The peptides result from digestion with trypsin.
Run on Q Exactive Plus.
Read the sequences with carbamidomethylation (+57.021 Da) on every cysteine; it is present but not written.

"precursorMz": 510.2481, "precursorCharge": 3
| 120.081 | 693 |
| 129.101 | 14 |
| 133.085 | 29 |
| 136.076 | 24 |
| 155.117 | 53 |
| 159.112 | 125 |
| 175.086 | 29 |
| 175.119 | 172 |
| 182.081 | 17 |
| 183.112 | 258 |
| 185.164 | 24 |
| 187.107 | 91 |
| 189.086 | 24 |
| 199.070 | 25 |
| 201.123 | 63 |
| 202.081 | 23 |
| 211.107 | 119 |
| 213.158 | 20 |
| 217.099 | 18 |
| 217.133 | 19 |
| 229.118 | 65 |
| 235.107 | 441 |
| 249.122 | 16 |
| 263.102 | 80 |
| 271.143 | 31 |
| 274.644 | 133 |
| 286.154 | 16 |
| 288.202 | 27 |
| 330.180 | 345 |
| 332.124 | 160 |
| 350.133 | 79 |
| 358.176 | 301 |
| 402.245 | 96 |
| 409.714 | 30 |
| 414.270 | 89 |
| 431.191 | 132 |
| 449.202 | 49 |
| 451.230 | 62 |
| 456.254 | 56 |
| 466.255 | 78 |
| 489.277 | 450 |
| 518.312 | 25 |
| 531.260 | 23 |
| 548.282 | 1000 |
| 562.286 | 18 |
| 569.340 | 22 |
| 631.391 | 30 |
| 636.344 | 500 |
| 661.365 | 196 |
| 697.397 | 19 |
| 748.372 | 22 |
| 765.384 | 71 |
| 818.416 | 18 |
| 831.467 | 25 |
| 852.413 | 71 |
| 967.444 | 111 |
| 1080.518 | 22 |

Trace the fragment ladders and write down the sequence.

Neutral mass 1527.722 Da (precursor m/z 510.2481, 3+).

Starting from water plus a proton (19.018), the y series reads from the C-terminus:
y1 175.119: +156.101 = R
y2 288.202: +113.083 = L/I
y3 402.245: +114.043 = N
y4 489.277: +87.032 = S
y5 636.344: +147.067 = F
y6 765.384: +129.040 = E
y7 852.413: +87.029 = S
y8 967.444: +115.031 = D
y9 1080.518: +113.074 = L/I
Last y ion to MH+: 448.21 = an unread stretch

Here is the b series, read from the N-terminus and starting from a proton (1.007):
b2 263.102: +262.095 = maybe D + F, or M + M; order not shown
b3 350.133: +87.031 = S
b4 449.202: +99.069 = V
b5 562.286: +113.084 = L/I

Putting the steps together: <gap 262.095>SVLDSEFSNLR. This is not a full sequence. Each L may be isoleucine.

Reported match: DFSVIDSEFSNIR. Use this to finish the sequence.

DF accounts for the 262.095 gap (calc. 262.095).
Peptide mass: 1527.721 Da (calculated).

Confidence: high
What each peak is:
ion	m/z
imm. F	120.08
int. SV-CO	159.11
y1	175.12
int. VI-CO	185.16
int. SV	187.11
int. ID-CO	201.12
int. SN	202.08
int. VI	213.16
int. ID	229.12
a2	235.11
b2	263.10
y2	288.20
b3-H2O	332.12
b3	350.13
y3	402.25
b4-H2O	431.19
b4	449.20
y4	489.28
b5	562.29
y5	636.34
y6	765.38
y7	852.41
y8	967.44
y9	1080.52